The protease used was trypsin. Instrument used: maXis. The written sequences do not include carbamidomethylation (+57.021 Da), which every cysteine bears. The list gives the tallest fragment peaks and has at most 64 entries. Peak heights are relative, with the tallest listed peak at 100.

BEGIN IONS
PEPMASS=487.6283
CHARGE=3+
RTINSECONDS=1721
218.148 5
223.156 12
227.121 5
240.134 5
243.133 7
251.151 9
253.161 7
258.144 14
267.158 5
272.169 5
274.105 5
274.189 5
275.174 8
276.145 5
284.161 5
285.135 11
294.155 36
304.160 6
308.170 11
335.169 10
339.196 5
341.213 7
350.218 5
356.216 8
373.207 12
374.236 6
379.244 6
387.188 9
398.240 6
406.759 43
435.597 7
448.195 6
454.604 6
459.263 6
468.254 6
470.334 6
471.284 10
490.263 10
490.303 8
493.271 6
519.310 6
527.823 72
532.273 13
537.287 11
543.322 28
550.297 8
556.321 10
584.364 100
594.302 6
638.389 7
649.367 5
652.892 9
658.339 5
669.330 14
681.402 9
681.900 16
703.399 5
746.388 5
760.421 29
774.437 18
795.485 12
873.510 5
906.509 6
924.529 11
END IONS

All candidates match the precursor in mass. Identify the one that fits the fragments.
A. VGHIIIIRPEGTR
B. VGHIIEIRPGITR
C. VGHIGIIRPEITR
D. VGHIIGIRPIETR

Best fit: B

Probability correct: 99%
Ion assignments:
- int. HI-CO, 223.156
- int. IE, 243.133
- int. HI, 251.151
- y5²⁺, 272.169
- b3-H2O, 276.145
- b3, 294.155
- int. GHI, 308.170
- y6-H2O²⁺, 341.213
- y6²⁺, 350.218
- int. IIE, 356.216
- y7-NH3²⁺, 398.240
- y7²⁺, 406.759
- y11³⁺, 435.597
- y12³⁺, 454.604
- y8²⁺, 471.284
- y9-NH3²⁺, 519.310
- y9²⁺, 527.823
- y5, 543.322
- y10²⁺, 584.364
- b6, 649.367
- y11²⁺, 652.892
- y12²⁺, 681.402
- y7-NH3, 795.485
- y8-NH3, 924.529